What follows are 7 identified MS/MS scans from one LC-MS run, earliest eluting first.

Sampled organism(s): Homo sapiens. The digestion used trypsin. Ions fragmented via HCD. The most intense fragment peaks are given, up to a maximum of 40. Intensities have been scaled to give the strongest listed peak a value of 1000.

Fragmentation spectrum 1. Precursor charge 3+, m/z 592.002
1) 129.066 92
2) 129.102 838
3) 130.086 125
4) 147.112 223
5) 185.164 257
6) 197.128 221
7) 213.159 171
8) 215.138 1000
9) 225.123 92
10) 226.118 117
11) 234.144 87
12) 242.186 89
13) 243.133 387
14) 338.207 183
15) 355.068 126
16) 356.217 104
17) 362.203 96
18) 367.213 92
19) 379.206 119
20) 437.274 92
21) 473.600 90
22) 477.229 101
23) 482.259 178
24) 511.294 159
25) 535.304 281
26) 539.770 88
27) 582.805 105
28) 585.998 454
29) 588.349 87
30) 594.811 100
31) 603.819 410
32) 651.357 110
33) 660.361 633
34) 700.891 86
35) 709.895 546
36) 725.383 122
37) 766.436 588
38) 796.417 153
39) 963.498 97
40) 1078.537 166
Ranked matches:
  EIIVIKDTEKKDQSK (confidence 0.99)
Share of listed intensity explained: 83%; Species: Homo sapiens; Precursor neutral mass: 1772.984 Da
Fragment matches:
129.102 y1-18
130.086 y1-17
147.112 y1
185.164 internal-IV-28
213.159 internal-IV
215.138 a2
225.123 b2-18
234.144 y2
242.186 internal-IK
243.133 b2
338.207 b3-18
356.217 b3
362.203 y3
367.213 y6^2
437.274 b4-18
473.600 y12^3
477.229 y4
482.259 y8^2
511.294 y13^3
539.770 y9^2
585.998 p-18^3
594.811 y10-18^2
603.819 y10^2
651.357 y11-18^2
660.361 y11^2
700.891 y12-18^2
709.895 y12^2
766.436 y13^2
1078.537 y9

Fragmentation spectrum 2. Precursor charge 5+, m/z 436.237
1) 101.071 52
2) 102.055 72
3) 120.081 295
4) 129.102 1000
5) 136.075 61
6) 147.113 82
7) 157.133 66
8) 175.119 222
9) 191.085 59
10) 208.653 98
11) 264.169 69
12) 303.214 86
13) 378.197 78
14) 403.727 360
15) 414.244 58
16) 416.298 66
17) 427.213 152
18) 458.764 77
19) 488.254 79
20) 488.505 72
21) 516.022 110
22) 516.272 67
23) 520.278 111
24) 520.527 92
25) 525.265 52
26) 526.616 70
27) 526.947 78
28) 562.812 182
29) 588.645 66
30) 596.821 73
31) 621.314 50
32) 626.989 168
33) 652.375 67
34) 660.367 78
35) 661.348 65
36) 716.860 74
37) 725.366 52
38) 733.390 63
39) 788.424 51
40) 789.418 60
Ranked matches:
  VKAN(+0.98)SVKQEFEKQDELKR (confidence 0.95)
Share of listed intensity explained: 38%; Species: Homo sapiens; Precursor neutral mass: 2176.149 Da
Fragment matches:
101.071 imm. Q
102.055 imm. E
120.081 imm. F
175.119 y1
208.653 y3^2
264.169 y4-18^2
303.214 y2
416.298 y3
458.764 y7^2
526.616 y12^3
526.947 y12^3 iso1
588.645 y14^3
596.821 y9^2
626.989 y15^3
660.367 y5
716.860 y11-17^2
725.366 y11^2
788.424 y6
789.418 y12^2

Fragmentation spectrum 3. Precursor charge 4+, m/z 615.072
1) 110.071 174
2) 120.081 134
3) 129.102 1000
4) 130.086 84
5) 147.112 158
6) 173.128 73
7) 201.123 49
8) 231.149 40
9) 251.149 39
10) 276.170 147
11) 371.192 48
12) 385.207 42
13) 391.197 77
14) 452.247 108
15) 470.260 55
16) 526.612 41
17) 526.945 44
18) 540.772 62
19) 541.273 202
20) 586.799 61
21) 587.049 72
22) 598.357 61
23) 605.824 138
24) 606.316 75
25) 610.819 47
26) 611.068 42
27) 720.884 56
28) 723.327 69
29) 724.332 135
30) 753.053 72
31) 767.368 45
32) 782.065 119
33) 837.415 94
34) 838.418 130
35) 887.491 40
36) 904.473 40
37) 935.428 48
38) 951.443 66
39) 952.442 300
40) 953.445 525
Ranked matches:
  LSGEKDHLHSVMVHLQQENKK (confidence 0.90)
Share of listed intensity explained: 45%; Species: Homo sapiens; Precursor neutral mass: 2456.259 Da
Fragment matches:
110.071 imm. H
129.102 y1-18
130.086 y1-17
147.112 y1
173.128 a2
201.123 b2
526.612 y13^3
526.945 y13^3 iso1
586.799 y20^4
587.049 y20^4 iso1
610.819 p-17^4
611.068 p-17^4 iso1
720.884 y12^2
753.053 y19^3
767.368 b7
782.065 y20^3
887.491 y7

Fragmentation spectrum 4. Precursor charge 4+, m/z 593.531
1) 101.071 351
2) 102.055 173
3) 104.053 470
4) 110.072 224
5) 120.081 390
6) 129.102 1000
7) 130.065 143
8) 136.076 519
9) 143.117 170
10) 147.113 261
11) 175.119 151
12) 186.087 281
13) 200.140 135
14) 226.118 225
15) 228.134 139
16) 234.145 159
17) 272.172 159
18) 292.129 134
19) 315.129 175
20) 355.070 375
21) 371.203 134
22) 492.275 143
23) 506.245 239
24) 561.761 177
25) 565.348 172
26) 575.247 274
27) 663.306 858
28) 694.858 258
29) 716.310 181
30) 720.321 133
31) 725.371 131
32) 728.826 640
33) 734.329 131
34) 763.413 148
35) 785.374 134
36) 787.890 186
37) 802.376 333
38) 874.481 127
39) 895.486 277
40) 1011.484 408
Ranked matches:
  M(+15.99)LQGELGGIMGQEPENKGDHSK (confidence 0.90)
Share of listed intensity explained: 61%; Species: Homo sapiens; Precursor neutral mass: 2370.095 Da
Fragment matches:
101.071 imm. Q
102.055 imm. E
104.053 imm. M
110.072 imm. H
129.102 y1-18
147.113 y1
186.087 internal-QG
228.134 internal-LGG
234.145 y2
315.129 internal-QGE
371.203 y3
506.245 y9^2
561.761 y10-18^2
575.247 b5
663.306 y12^2
720.321 y13-17^2
728.826 y13^2
785.374 y14^2
802.376 b8
1011.484 y9

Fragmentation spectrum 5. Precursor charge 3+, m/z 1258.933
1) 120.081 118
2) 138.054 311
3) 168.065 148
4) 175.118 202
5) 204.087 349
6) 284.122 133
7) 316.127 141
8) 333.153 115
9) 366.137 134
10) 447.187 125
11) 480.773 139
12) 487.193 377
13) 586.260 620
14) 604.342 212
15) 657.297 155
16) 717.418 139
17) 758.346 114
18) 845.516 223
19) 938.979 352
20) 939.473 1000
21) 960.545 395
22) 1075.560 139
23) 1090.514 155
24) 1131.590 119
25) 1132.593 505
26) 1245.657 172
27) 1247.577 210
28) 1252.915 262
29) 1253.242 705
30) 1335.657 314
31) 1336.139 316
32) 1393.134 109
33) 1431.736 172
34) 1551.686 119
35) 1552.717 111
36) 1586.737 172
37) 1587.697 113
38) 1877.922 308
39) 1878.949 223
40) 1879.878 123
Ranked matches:
  QGFGNVATNTDGKNYC(+57.02)GLPGEYWLGN(+0.98)DKISQLTR (confidence 0.90)
Share of listed intensity explained: 72%; Species: Homo sapiens; Precursor neutral mass: 3773.777 Da
Fragment matches:
120.081 imm. F
175.118 y1
284.122 internal-PGE
316.127 b3-17
333.153 b3
447.187 internal-PGEY
480.773 y8^2
487.193 b5-17
586.260 b6-17
604.342 y5
657.297 b7-17
717.418 y6
758.346 b8-17
845.516 y7
939.473 y16^2
960.545 y8
1075.560 y9
1132.593 y10
1245.657 y11
1252.915 p-18^3
1253.242 p-17^3
1335.657 y23^2
1393.134 y24^2
1431.736 y12
1586.737 y28^2
1877.922 y16

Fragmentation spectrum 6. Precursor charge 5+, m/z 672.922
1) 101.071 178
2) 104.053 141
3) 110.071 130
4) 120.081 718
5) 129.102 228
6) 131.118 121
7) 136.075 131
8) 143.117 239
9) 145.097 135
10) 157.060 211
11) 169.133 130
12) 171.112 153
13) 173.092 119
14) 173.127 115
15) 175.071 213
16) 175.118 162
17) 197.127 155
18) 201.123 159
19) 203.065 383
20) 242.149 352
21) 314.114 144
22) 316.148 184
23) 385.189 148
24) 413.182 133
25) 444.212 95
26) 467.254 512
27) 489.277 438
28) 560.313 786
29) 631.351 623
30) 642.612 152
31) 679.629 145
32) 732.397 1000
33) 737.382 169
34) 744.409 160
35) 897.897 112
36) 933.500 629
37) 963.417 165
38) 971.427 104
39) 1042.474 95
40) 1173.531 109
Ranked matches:
  SDLQMAVLSFEKDDDHN(+0.98)GHIDFITAASNLR (confidence 0.85)
  none of these (confidence 0.15)
Share of listed intensity explained: 63%; Species: Homo sapiens; Precursor neutral mass: 3359.574 Da
Fragment matches:
101.071 imm. Q
104.053 imm. M
110.071 imm. H
120.081 imm. F
143.117 internal-AV-28
145.097 internal-TA-28
171.112 internal-AV
173.092 internal-TA
173.127 internal-LS-28
175.071 a2
175.118 y1
201.123 internal-LS
203.065 b2
242.149 internal-LQ
316.148 b3
444.212 b4
489.277 y4
560.313 y5
631.351 y6
732.397 y7

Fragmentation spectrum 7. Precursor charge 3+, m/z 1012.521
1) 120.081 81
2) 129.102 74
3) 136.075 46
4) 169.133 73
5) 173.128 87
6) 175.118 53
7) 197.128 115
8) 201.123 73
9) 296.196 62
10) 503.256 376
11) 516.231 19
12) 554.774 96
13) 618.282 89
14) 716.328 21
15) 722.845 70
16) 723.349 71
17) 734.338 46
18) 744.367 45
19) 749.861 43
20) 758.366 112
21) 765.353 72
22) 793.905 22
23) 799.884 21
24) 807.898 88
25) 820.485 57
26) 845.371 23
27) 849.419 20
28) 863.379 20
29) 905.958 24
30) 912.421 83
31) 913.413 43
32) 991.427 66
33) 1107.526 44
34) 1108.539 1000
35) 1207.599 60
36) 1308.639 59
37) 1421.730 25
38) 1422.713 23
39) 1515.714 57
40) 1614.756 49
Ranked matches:
  SLAEDFAEQPIKDAVITVPVFFN(+0.98)QAER (confidence 0.85)
  SLAEDFAEQPIKDAVITVPVFFNQ(+0.98)AER (confidence 0.10)
The doubt is over which residue is modified.
Share of listed intensity explained: 88%; Species: Homo sapiens; Precursor neutral mass: 3034.541 Da
Fragment matches under the best match:
120.081 imm. F
169.133 internal-VP-28
173.128 a2
175.118 y1
197.128 internal-VP
201.123 b2
296.196 internal-VPV
503.256 y4
516.231 b5
554.774 y9^2
618.282 y5
716.328 b7-18
722.845 b13^2
723.349 b13^2 iso1
734.338 b7
749.861 b14-17^2
758.366 b14^2
765.353 y6
807.898 b15^2
845.371 b8-18
863.379 b8
905.958 b17-18^2
912.421 y7
991.427 b9
1108.539 y9
1207.599 y10
1308.639 y11
1421.730 y12
1422.713 b26-17^2
1515.714 b14